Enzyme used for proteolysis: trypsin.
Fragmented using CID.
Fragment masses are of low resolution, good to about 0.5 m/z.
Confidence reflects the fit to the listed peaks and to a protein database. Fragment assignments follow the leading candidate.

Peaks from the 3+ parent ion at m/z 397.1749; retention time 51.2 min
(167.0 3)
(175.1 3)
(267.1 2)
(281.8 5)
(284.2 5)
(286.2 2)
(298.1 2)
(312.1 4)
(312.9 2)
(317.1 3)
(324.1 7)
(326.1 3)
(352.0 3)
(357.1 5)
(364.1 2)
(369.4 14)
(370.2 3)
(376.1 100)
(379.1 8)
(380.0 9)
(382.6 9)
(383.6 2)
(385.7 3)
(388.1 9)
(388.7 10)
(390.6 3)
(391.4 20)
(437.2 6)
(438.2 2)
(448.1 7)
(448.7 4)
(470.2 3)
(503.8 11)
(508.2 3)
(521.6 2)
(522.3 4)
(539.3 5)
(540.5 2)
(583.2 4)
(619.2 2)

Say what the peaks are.
175.1 y1, 312.1 y2, 281.8 y4^2+, 267.1 a2, 391.4 parent-H2O^3+

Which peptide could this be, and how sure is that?
M[Oxidation]FDFASYHR (secure, 99%)

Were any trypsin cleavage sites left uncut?
Missed cleavages: none.